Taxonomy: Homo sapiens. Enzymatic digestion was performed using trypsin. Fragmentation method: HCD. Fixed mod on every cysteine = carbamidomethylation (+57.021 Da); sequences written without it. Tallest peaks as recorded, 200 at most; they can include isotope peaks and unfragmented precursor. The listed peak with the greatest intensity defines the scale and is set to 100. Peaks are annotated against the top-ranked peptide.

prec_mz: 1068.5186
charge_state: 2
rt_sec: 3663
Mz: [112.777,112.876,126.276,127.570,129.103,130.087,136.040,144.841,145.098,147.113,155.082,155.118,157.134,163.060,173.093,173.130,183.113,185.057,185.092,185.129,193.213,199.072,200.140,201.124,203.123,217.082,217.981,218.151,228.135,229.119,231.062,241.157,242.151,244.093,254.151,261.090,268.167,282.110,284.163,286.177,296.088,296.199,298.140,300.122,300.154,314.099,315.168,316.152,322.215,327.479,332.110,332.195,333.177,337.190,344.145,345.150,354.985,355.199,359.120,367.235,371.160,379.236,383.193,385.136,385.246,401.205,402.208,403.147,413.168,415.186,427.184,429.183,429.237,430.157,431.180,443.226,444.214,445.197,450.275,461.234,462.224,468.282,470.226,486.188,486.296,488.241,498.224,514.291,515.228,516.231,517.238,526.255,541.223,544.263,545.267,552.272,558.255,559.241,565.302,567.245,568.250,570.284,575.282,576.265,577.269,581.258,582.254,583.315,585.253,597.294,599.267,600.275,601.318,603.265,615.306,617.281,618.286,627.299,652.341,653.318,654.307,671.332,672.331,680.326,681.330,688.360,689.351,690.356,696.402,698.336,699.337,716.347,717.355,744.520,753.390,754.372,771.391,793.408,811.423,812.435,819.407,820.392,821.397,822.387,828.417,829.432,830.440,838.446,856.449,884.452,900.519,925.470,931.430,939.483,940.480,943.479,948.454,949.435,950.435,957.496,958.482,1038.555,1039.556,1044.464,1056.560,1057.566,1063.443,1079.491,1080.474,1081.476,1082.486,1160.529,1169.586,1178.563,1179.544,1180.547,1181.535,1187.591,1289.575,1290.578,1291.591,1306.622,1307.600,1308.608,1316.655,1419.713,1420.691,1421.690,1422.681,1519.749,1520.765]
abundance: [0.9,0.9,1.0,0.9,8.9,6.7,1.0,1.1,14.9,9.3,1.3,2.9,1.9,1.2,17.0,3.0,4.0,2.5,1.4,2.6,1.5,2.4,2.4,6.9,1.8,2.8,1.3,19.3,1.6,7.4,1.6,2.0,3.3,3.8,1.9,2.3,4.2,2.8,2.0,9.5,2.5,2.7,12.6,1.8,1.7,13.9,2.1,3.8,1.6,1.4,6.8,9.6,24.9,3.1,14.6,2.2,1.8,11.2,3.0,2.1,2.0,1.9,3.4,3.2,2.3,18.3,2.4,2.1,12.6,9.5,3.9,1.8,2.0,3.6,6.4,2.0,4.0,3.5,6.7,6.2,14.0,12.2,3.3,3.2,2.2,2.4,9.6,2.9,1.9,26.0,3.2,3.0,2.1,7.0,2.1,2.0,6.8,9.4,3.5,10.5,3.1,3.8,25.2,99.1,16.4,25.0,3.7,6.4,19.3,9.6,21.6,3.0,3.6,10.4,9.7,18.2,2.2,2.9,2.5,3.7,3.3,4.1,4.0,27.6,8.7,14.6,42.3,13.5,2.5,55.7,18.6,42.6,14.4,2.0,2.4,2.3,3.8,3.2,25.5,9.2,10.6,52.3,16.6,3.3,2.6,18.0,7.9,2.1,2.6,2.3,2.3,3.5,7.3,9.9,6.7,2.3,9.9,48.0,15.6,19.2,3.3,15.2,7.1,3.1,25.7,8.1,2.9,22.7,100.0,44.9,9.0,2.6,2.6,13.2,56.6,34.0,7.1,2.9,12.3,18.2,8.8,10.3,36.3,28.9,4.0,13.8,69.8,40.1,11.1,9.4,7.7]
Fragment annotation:
129.103  y1-H2O
130.087  y1-NH3
145.098  a2
147.113  y1
155.082  b2-H2O
157.134  internal AL-CO
173.093  b2
185.129  internal AL
199.072  internal DT-H2O
200.140  y2-H2O
201.124  y2-NH3
217.082  internal DT
218.151  y2
228.135  internal QV
229.119  internal LD
231.062  internal DD
242.151  internal LQ
244.093  internal NE
261.090  internal ME
268.167  b3-H2O
286.177  b3
300.154  internal ALD
314.099  internal DDT-H2O
315.168  y3-H2O
316.152  y3-NH3
332.110  internal DDT
333.177  y3
344.145  internal LDD
345.150  internal LDD isotope
359.120  internal NEN(deam)
383.193  b4-H2O
401.205  b4
402.208  b4 isotope
415.186  internal ALDD
429.237  internal DTVL
430.157  internal NEN(deam)A
431.180  internal DDTV
444.214  y4-H2O
445.197  y4-NH3
462.224  y4
498.224  b5-H2O
516.231  b5
517.238  b5 isotope
558.255  y5-H2O
559.241  y5-NH3
576.265  y5
577.269  y5 isotope
599.267  b6-H2O
600.275  b6-H2O isotope
617.281  b6
618.286  b6 isotope
654.307  y11 2+
671.332  y6-H2O
689.351  y6
690.356  y6 isotope
698.336  b7-H2O
699.337  b7-H2O isotope
716.347  b7
717.355  b7 isotope
811.423  b8-H2O
820.392  y7
821.397  y7 isotope
829.432  b8
830.440  b8 isotope
931.430  y8-H2O
939.483  b9-H2O
940.480  b9-H2O isotope
949.435  y8
950.435  y8 isotope
957.496  b9
1038.555  b10-H2O
1039.556  b10-H2O isotope
1056.560  b10
1057.566  b10 isotope
1063.443  y9-NH3
1080.474  y9
1081.476  y9 isotope
1082.486  y9 2nd isotope
1169.586  b11-H2O
1179.544  y10
1180.547  y10 isotope
1187.591  b11
1289.575  y11-H2O
1290.578  y11-NH3
1291.591  y11-NH3 isotope
1307.600  y11
1308.608  y11 isotope
1316.655  b12
1420.691  y12
1421.690  y12 isotope
1422.681  y12 2nd isotope
1519.749  y13
1520.765  y13 isotope
Leading candidate: TALDDTVLQVMEMINEN(deam)AK (almost certain, 98%)
Modified residues: deamidation on N17; Explained intensity: 74%; Observed mass: 2135.023 Da; Order taken from the database: T1-A2